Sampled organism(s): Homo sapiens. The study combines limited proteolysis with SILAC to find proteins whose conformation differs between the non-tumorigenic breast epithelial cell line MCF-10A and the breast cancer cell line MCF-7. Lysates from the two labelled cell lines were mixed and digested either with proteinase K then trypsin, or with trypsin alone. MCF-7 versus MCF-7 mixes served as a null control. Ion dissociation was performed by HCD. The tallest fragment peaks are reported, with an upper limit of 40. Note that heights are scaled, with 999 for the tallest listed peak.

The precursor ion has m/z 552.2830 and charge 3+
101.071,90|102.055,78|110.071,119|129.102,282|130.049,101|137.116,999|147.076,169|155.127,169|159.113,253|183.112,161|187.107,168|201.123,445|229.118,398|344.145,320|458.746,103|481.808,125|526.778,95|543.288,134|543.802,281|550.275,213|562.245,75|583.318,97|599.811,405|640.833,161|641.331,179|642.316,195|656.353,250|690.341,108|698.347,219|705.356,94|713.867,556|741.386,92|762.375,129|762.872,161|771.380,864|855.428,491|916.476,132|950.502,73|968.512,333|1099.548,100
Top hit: IDDIVSGHKKKGDDQ
Confidence in the match: 99%
Mods: none
Elemental formula: C69H115N21O26
Mass error: -3.0 ppm
Bonds covered: 8 of 14
From protein: T-complex protein 1 subunit gamma (CCT3, P49368)
Protein positions: 519-533
Species: Homo sapiens
Neutral mass: 1653.827 Da
Identified fragments: 771.38: y14++, 713.87: y13++, 201.12: a2, 599.81: y11++, 229.12: b2, 344.15: b3, 159.11: VS-CO internal, 656.35: y12++, 550.28: y10++, 147.08: y1, 187.11: VS internal, 762.87: y14-NH3++, 762.38: y14-H2O++, 110.07: immonium H, 690.34: y6, 130.05: y1-NH3, 1099.55: y10, 705.36: y13-NH3++, 101.07: immonium Q, 562.25: y5